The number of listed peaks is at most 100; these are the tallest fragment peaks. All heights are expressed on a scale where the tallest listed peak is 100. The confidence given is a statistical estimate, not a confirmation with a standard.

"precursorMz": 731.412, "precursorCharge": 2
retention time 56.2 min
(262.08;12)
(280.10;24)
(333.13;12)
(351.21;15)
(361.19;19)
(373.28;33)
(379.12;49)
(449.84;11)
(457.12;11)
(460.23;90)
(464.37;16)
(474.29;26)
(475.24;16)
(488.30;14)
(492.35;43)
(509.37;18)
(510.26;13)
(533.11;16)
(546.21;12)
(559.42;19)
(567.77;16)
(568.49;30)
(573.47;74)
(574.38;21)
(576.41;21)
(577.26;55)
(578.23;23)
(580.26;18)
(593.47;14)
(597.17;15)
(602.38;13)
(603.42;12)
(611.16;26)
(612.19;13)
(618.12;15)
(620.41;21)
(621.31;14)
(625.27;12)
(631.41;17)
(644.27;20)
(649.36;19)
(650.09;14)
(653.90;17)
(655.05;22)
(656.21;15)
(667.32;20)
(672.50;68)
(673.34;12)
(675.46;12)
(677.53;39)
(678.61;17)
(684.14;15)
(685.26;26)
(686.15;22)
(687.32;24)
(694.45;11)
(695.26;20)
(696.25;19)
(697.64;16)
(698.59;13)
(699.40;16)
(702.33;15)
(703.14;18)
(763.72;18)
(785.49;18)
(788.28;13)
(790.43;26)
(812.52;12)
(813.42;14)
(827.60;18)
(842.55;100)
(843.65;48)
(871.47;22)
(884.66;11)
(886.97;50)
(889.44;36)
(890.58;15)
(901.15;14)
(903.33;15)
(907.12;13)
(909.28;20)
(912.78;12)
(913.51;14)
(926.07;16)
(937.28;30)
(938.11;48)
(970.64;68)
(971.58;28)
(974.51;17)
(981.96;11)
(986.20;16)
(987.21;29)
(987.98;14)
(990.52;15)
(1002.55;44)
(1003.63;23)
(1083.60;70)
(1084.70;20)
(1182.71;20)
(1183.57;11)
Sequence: (fo)-HNVLQGLVLSPTR [moderate, 75%] / anything else [very weak, 25%]
Neutral mass: 1460.809 Da
Fragment matches: 262.08 = b2-H2O; 280.10 = b2; 351.21 = a3; 361.19 = b3-H2O; 373.28 = y3; 379.12 = b3; 460.23 = y4; 464.37 = a4; 474.29 = b4-H2O; 492.35 = b4; 573.47 = y5; 574.38 = y5 isotope; 602.38 = b5-H2O; 620.41 = b5; 672.50 = y6; 673.34 = y6 isotope; 677.53 = b6; 678.61 = b6 isotope; 785.49 = y7; 790.43 = b7; 842.55 = y8; 843.65 = y8 isotope; 871.47 = b8-H2O; 889.44 = b8; 890.58 = b8 isotope; 970.64 = y9; 971.58 = y9 isotope; 1002.55 = b9; 1003.63 = b9 isotope; 1083.60 = y10; 1084.70 = y10 isotope; 1182.71 = y11; 1183.57 = y11 isotope

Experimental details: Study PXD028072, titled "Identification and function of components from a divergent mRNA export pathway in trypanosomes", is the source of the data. Derived from Trypanosoma cruzi Dm28c. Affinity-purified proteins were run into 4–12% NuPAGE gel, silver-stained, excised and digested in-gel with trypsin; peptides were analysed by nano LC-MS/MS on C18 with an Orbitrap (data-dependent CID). The sample: strain: Dm28c; genotype: wild type. The enzyme used for digestion was trypsin. Instrument used: LTQ Orbitrap XL ETD. Fragment m/z values are accurate only to about 0.5.